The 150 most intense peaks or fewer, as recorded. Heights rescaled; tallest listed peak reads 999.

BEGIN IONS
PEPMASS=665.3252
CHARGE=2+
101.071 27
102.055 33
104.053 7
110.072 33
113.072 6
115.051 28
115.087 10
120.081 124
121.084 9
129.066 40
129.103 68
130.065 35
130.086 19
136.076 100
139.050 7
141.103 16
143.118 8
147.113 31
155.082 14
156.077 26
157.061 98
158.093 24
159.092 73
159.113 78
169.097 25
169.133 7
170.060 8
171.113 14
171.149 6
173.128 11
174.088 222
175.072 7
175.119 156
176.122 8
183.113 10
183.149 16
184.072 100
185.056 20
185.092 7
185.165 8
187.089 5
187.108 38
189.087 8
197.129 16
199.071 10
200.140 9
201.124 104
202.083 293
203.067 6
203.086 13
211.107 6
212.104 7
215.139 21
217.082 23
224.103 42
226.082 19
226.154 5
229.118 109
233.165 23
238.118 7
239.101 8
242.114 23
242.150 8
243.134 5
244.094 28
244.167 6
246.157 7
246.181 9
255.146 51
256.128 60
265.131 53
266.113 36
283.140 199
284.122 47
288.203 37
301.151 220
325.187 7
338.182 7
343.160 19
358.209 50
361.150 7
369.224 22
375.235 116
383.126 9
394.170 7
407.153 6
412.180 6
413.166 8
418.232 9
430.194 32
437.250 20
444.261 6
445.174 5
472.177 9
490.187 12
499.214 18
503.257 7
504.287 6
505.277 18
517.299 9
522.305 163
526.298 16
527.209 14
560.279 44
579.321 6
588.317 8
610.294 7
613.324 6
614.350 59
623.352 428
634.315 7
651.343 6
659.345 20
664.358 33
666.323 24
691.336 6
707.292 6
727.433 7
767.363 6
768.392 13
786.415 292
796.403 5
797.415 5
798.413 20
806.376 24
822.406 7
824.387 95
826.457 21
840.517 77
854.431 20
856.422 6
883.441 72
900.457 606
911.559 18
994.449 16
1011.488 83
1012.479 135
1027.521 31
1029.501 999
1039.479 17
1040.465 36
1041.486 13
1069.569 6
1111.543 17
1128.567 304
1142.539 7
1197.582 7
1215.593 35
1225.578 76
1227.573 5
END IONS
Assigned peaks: 175.119: y1 +R | 288.203: y2 +L | 375.235: y3 +S | 522.305: y4 +F | 623.352: y5 +T | 786.415: y6 +Y | 900.457: y7 +N | 1029.501: y8 +E | 1128.567: y9 +V | 1215.593: y10 +S | 202.083: b2 +NS | 301.151: b3 +V | 430.194: b4 +E | 158.093: y1-NH3 | 358.209: y3-NH3 | 505.277: y4-NH3 | 1011.488: y8-H2O | 1012.479: y8-NH3 | 1111.543: y9-NH3 | 1197.582: y10-H2O | 184.072: b2-H2O | 185.056: b2-NH3 | 283.140: b3-H2O | 284.122: b3-NH3 | 412.180: b4-H2O | 413.166: b4-NH3 | 527.209: b5-NH3 | 174.088: a2 | 159.113: SV-CO internal | 169.097: SV-H2O internal | 173.128: SL-CO internal | 183.113: SL-H2O internal | 187.108: SV internal | 201.124: SL internal | 211.107: VE-H2O internal | 226.082: EN-H2O internal | 229.118: VE internal | 244.094: EN internal | 343.160: VEN internal | 407.153: ENY internal | 102.055: imm(E) | 120.081: imm(F) | 136.076: imm(Y) | 121.084: imm(F) M+1 | 176.122: y1 M+1 | 203.086: b2 M+1
Peptide call: NSVENYTFSLR [0.99]
Formula: C58H88N16O20
Calculated mass: 1328.6361 Da
Share of listed intensity explained: 72%
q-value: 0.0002
Source protein: Heat shock 70 kDa protein, putative (Tb07.29K4.620, Q57VR7)
Protein positions: 540-550
Protein's organism: Trypanosoma brucei

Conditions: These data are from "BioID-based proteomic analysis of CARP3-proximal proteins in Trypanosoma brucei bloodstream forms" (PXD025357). The analysed material came from Trypanosoma brucei. Conditions of this sample: material: cells; time: bloodstream form. The proteins underwent trypsin digestion. Instrument for these spectra: Q Exactive. Peaks come from MaxQuant's processed lists, in which most multiply charged fragments are given as 1+.